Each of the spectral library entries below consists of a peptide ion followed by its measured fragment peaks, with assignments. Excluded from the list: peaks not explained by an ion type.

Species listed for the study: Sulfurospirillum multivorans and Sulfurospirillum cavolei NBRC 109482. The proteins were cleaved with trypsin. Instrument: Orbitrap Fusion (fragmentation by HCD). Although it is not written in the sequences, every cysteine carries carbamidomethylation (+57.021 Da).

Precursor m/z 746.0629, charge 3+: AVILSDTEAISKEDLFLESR
120.081 11 immonium F
143.118 67 a2
171.113 63 b2
173.128 3 int LS-28
175.119 5 y1
185.165 5 int VI-28
199.181 27 int IL-28
201.123 5 int LS
213.160 3 int VI
227.175 11 int IL
231.097 3 int TE
262.151 19 y2
284.197 44 b3
302.135 6 int TEA
304.114 4 int SDT
391.194 7 y3
397.281 3 b4
417.162 5 int DTEA
433.157 4 int SDTE
504.278 9 y4
612.318 6 y10^2
651.347 13 y5
668.860 4 y11^2
704.378 12 y12^2
764.431 17 y6
768.900 6 y13^2
819.424 20 y14^2
876.937 18 y15^2
879.458 12 y7
911.448 10 y16-18^2
920.453 100 y16^2
967.990 9 y17-18^2
976.995 75 y17^2
1008.501 23 y8
1024.532 4 y18-18^2
1033.537 47 y18^2
1136.596 15 y9
1223.628 53 y10
1336.712 14 y11
1407.750 10 y12
Probability: 99%